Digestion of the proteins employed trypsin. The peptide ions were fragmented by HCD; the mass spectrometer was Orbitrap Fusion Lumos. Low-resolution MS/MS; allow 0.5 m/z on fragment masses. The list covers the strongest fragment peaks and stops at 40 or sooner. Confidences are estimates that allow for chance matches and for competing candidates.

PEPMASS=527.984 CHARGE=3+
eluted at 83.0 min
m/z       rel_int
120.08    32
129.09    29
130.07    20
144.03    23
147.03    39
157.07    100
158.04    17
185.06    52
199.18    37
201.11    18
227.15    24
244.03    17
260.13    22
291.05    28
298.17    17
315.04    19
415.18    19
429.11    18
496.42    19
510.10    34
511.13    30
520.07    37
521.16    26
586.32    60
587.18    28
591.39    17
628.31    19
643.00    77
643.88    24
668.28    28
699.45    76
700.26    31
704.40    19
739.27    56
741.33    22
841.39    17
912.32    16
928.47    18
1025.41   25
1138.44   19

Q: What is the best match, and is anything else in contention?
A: ALLLDQSHLAFLLK
Confidence: 99%

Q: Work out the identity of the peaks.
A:
120.08 → imm(F)
129.09 → y1-H2O
147.03 → y1
157.07 → a2
185.06 → b2
260.13 → y2
298.17 → b3
429.11 → y11(3+)
496.42 → b9(2+)
586.32 → y10(2+)
591.39 → y5
643.00 → y11(2+)
699.45 → y12(2+)
704.40 → y6
741.33 → b7
841.39 → y7
928.47 → y8

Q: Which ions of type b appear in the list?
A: b2, b3, b7 and b9.

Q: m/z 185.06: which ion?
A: m/z 185.06 is due to b2, that is, the first 2 residues (AL), charge 1+.